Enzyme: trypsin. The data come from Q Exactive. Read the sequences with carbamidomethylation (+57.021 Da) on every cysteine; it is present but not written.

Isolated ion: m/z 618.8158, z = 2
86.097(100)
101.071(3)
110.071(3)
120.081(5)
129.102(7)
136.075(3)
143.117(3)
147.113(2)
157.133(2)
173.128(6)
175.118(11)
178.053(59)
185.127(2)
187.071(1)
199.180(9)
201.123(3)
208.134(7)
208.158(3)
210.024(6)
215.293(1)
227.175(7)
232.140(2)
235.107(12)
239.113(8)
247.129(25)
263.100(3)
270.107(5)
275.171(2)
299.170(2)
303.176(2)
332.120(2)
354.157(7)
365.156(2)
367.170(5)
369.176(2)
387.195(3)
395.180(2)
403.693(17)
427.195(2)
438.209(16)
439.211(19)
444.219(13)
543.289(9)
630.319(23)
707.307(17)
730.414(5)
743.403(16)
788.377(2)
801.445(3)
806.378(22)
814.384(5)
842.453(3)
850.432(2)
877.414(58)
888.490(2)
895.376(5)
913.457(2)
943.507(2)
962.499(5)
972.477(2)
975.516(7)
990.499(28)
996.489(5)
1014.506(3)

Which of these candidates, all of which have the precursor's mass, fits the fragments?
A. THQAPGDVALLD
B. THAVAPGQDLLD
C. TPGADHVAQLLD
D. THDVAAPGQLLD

THQAPGDVALLD, choice A. Matches among the b and y ions: 11 for A, 5 for B, 4 for C and 5 for D.

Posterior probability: 99%
Matched peaks: L/I immonium at 86.097 | Q immonium at 101.071 | H immonium at 110.071 | int(AL-CO) at 157.133 | int(AL) at 185.127 | int(LL-CO) at 199.180 | int(LL) at 227.175 | b2 at 239.113 | y2 at 247.129 | int(PGD) at 270.107 | b7^2 at 354.157 | b3 at 367.170 | int(PGDV) at 369.176 | b8-NH3^2 at 395.180 | b8^2 at 403.693 | b4 at 438.209 | b9^2 at 439.211 | b11-H2O^2 at 543.289 | b7 at 707.307 | b8 at 806.378 | b9 at 877.414 | a10 at 962.499 | b10 at 990.499